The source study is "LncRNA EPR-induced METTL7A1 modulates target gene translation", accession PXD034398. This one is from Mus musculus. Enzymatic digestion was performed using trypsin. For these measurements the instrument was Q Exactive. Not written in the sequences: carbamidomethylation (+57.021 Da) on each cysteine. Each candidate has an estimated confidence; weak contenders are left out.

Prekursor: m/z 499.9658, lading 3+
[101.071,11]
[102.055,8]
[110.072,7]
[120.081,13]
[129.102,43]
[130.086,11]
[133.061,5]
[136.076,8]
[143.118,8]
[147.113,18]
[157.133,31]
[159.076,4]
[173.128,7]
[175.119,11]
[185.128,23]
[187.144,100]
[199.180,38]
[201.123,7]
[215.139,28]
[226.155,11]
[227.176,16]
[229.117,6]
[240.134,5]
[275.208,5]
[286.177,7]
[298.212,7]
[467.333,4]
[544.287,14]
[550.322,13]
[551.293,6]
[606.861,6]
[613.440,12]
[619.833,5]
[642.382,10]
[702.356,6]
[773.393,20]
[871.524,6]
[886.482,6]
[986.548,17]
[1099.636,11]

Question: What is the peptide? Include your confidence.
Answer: TLALLDEEPKIKK 99%

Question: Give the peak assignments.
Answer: 102.055 Imm-E | 129.102 y1-18 | 130.086 y1-17 | 147.113 y1 | 157.133 internal-LA-28 | 185.128 internal-LA | 187.144 a2 | 199.180 internal-LL-28 | 201.123 internal-LD-28 | 215.139 b2 | 226.155 internal-PK | 227.176 internal-LL | 229.117 internal-LD | 275.208 y2 | 286.177 b3 | 298.212 internal-LAL | 467.333 internal-PKIK | 550.322 y9^2+ | 606.861 y10^2+ | 613.440 y5 | 642.382 y11^2+ | 871.524 y7 | 986.548 y8 | 1099.636 y9

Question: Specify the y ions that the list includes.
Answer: y1, y2, y5, y7, y8, y9, y10 and y11.

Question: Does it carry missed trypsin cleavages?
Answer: Cleavage was missed after K10 and K12, for a total of 2.